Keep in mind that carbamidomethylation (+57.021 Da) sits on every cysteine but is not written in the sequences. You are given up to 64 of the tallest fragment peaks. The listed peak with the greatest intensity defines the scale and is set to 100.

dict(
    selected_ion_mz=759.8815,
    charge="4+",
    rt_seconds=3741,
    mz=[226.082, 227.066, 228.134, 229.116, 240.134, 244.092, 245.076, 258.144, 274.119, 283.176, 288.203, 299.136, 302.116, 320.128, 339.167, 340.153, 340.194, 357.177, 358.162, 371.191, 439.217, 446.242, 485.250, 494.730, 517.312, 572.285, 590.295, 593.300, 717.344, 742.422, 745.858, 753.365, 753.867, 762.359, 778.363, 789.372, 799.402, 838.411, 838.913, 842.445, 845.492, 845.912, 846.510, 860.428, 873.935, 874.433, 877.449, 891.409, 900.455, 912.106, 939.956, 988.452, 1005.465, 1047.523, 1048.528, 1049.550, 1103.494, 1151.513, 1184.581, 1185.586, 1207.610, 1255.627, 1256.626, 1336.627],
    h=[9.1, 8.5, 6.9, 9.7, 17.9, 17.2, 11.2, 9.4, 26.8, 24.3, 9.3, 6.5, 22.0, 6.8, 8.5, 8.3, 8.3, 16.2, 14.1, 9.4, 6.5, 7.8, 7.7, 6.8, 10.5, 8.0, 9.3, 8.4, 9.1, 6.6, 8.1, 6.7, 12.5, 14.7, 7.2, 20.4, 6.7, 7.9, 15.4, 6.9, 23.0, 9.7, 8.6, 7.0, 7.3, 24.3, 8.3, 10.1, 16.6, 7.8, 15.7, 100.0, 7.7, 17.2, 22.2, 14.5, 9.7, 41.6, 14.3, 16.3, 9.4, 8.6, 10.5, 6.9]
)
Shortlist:
1) QDLVYEKEDLLISGPGKYPEYNFYR (very high)
Modified residues: none | Formula: C141H206N32O43 | Monoisotopic mass: 3035.4917 Da | Mass error: +1.7 ppm | Bond coverage: 13 of 24 | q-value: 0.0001 | Protein match: NADH-quinone oxidoreductase subunit I (nuoI, P0AFD8) | Residues: 128-152 | Species: Escherichia coli | Observed mass: 3035.497 Da | Stretches of unproven order: Q1-D2, V4-L11, G16-K17, Y21-N22, Y24-R25
Explained peaks: 226.08 (b2-H2O); 227.07 (b2-NH3); 240.13 (ISG-H2O internal); 244.09 (b2); 258.14 (ISG internal); 283.18 (PGK internal); 299.14 (SGPG internal); 339.17 (b3-H2O); 340.15 (b3-NH3); 357.18 (b3); 358.16 (EDL internal); 439.22 (b4-NH3); 446.24 (PGKY internal); 485.25 (y3); 494.73 (y7^2); 717.34 (y11^2); 745.86 (y12^2); 762.36 (y5); 789.37 (y13^2); 845.91 (y14^2); 891.41 (y6); 900.46 (b23^3); 988.45 (y7); 1103.49 (b9-NH3); 1151.51 (y8); 1336.63 (y10)

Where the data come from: Sample: Escherichia coli. The digesting enzyme was trypsin. The mass spectrometer used was Q Exactive, with HCD as the fragmentation method.